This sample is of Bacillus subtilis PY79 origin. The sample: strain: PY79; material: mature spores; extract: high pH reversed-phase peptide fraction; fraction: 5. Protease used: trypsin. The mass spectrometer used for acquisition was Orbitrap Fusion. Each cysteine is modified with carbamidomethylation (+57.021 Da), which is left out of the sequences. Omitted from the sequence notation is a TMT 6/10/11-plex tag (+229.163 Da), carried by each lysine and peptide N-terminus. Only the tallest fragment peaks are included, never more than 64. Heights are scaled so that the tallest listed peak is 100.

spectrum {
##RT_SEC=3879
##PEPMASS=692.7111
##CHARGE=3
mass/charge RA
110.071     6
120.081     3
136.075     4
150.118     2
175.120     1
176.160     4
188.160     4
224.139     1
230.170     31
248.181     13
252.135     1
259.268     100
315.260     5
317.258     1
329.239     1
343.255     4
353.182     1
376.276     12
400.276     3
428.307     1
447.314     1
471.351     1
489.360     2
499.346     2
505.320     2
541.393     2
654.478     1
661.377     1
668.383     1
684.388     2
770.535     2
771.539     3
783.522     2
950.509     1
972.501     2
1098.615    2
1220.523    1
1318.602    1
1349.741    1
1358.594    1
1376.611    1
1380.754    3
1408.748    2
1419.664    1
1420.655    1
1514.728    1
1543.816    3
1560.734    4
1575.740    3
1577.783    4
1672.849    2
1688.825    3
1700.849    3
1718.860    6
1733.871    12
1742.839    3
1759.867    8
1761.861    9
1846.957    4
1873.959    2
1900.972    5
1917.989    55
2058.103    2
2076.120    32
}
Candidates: no peptide assigned
Precursor neutral mass: 2075.111 Da